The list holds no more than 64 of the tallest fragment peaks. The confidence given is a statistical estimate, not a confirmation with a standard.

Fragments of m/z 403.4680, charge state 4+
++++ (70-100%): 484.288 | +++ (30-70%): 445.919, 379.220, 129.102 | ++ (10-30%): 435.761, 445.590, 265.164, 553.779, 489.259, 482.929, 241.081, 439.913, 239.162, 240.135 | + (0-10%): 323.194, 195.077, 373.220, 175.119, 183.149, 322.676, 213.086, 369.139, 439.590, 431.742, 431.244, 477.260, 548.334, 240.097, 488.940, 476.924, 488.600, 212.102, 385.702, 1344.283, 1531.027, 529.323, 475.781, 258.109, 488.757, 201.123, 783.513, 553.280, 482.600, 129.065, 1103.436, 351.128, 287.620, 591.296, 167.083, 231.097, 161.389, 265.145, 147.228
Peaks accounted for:
- 175.119: y1
- 373.220: y3
- 529.323: y4
- 265.164: y4++
- 322.676: y5++
- 379.220: y6++
- 435.761: y7++
- 484.288: y8++
- 323.194: y8+++
- 548.334: y9++
- 241.081: b2-H2O
- 369.139: b3-H2O
- 231.097: a2
- 240.097: int EQ-H2O
- 258.109: int EQ
Candidate: EEQEKPILDRPTR, probability 0.98
Modifications: none
Chemical formula: C68H115N21O24
Monoisotopic mass: 1609.8424 Da
Precursor mass error: +0.3 ppm
Explained intensity: 47%
Cleavages seen: 8 of 12
Source protein: SUZ RNA-binding domain-containing (SZRD1, Q7Z422)
Location: 110-122
Taxon: Homo sapiens
Precursor neutral mass: 1609.843 Da

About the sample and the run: Derived from Homo sapiens. Precursor fragmentation: HCD.